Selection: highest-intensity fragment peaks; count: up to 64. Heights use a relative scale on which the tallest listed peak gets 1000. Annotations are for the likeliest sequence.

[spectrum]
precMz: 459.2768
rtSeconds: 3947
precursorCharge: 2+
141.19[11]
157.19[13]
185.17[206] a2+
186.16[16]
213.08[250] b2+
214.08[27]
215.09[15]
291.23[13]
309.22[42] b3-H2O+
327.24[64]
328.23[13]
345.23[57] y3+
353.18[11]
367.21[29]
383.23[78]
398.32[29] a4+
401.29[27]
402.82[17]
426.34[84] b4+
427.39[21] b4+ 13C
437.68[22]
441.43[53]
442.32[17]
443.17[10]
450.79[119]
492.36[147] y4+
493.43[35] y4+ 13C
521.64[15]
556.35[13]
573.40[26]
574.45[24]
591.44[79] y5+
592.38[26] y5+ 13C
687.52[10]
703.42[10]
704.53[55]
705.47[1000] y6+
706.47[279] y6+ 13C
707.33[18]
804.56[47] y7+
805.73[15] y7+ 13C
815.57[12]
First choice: IVNVFPTK (0.99)
Modifications: none
Chemical formula: C44H72N10O11
Precursor mass error: +0.9 ppm
Bond coverage: 5 of 7
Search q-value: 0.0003
Source protein: PTS system D-glucosamine-specific IIC component (HNR31_000982, A0A7V9Z519)
Location: 572-579
Measured neutral mass: 916.539 Da

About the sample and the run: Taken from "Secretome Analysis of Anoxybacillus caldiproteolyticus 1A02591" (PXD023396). The sample analysed here came from Thermaerobacillus caldiproteolyticus. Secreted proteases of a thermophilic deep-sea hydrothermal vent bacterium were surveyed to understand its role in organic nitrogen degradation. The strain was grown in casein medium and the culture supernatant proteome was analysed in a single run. The sample: strain: 1A02591; material: culture supernatant (secretome); medium: casein medium (0.3% casein, 0.2% yeast extract, artificial seawater, pH 7.5); time: 12 h growth at 55°C; extract: TCA/acetone precipitated proteins, trypsin digest; genome: JAEILW000000000. Digested with trypsin. Instrument used: LTQ Orbitrap Elite. Fragmentation used: CID. Fragment masses are of low resolution, good to about 0.5 m/z.